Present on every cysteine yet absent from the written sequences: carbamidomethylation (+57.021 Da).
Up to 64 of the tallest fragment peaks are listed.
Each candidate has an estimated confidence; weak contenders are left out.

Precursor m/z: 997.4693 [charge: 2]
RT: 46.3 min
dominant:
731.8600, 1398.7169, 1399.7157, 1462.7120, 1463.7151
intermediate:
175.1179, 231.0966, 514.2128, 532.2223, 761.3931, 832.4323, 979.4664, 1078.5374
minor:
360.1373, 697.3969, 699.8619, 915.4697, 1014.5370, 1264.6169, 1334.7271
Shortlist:
1. TEETAPTWVM[Oxidation]APM[Oxidation]VATAR | high, 99%
Elemental formula: C85H136N22O29S2; Precursor error: -2.2 ppm; Explained intensity: 99%; Bonds covered: 9 of 17; Precursor neutral mass: 1992.924 Da; Stretches of unproven order: T1-E2, T4-A5, P6-T7, P12-A17
Annotation: 1463.72 -> y13 isotope; 1462.71 -> y13; 1399.72 -> y13-CH4SO isotope; 1398.72 -> y13-CH4SO; 731.86 -> y13++; 979.47 -> y9; 761.39 -> y7; 514.21 -> b5-H2O; 231.10 -> b2; 1078.54 -> y10; 832.43 -> y8; 175.12 -> y1; 532.22 -> b5; 360.14 -> b3; 697.40 -> y7-CH4SO; 1014.54 -> y10-CH4SO; 915.47 -> y9-CH4SO; 1264.62 -> y11; 699.86 -> y13-CH4SO++

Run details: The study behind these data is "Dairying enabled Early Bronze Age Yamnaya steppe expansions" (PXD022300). Recorded for this sample: organism: Homo sapiens; material: dental calculus (ancient). Protein cleavage by trypsin. Acquisition was done on Q Exactive HF.